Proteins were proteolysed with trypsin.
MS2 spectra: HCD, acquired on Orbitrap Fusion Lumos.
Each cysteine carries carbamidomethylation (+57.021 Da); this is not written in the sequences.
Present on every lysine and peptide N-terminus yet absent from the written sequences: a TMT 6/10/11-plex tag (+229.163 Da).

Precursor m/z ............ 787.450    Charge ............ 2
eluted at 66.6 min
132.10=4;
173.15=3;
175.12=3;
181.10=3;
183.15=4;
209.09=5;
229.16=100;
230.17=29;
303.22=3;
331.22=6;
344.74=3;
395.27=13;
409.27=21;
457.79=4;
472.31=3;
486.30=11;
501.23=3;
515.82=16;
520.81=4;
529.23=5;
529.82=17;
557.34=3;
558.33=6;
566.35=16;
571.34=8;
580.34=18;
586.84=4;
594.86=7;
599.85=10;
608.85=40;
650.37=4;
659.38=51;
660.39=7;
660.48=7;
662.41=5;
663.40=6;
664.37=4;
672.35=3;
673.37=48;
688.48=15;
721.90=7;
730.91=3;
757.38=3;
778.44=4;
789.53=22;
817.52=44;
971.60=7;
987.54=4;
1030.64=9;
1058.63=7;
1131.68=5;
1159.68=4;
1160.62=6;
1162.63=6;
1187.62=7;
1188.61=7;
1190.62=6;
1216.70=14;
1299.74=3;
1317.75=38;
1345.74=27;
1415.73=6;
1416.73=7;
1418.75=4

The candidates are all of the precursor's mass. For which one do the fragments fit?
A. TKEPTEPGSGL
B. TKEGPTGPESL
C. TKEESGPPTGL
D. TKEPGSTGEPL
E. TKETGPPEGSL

D, i.e. TKEPGSTGEPL.

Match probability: 99%
Explained peaks: y_1 at 132.10 | y_2 at 229.16 | whole tag at 230.17 | a_1 at 303.22 | b_1 at 331.22 | b_5 2+ at 486.30 | b_6-H2O 2+ at 520.81 | internal PGSTGE at 529.23 | b_6 2+ at 529.82 | b_7-H2O 2+ at 571.34 | b_7 2+ at 580.34 | b_8-H2O 2+ at 599.85 | b_8 2+ at 608.85 | a_2 at 660.48 | b_9-H2O 2+ at 664.37 | b_9 2+ at 673.37 | b_2 at 688.48 | b_10 2+ at 721.90 | y_8 at 757.38 | parent-H2O 2+ at 778.44 | a_3 at 789.53 | b_3 at 817.52 | b_5 at 971.60 | a_6 at 1030.64 | b_6 at 1058.63 | a_7 at 1131.68 | b_7 at 1159.68 | b_8 at 1216.70 | a_9 at 1317.75 | b_9 at 1345.74